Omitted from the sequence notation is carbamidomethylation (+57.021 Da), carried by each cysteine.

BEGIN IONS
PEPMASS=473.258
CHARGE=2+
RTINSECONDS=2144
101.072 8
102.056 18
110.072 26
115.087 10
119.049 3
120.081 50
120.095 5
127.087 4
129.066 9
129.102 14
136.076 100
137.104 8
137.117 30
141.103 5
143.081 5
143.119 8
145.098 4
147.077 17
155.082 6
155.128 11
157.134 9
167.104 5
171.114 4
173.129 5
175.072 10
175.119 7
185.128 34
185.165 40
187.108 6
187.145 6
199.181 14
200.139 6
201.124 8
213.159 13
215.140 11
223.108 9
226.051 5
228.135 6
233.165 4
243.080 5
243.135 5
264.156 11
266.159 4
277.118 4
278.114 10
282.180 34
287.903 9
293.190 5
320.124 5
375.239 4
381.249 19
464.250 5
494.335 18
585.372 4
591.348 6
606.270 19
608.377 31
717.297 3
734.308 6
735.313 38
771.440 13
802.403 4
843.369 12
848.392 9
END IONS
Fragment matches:
m/z 136.076: imm. Y
m/z 147.077: a(2)
m/z 175.072: b(2)
m/z 185.128: y(1)
m/z 282.180: y(2)
m/z 320.124: b(3)-H2O
m/z 381.249: y(3)
m/z 464.250: precursor-H2O 2+
m/z 494.335: y(4)
m/z 591.348: y(5)-NH3
m/z 608.377: y(5)
m/z 771.440: y(6)
Best candidate: SSYNLVPR[+10.0083]
Probability correct: 99%
Chemical formula: C35[13C]6H66N8[15N]4O13
Calculated mass: 944.4955 Da
Matched intensity: 35%
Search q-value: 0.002
Order not shown by the fragments: none

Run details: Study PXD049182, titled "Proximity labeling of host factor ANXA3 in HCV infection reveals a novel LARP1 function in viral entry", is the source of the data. The study looks for host proteins near annexin A3 (ANXA3) in hepatitis C virus-infected hepatoma cells, using BioID2 proximity labeling with SILAC quantification. ANXA3-BioID2 or BioID2-only cells, HCV-infected or uninfected, were biotin-labeled. Sample details: organism: Homo sapiens; hepatitis C virus; strain: Huh7.5; material: cell lysate streptavidin pull-down; extract: biotinylated proteins, streptavidin enrichment, in-gel trypsin digest. The proteins had been digested by trypsin. Run on Q Exactive, fragmented with HCD.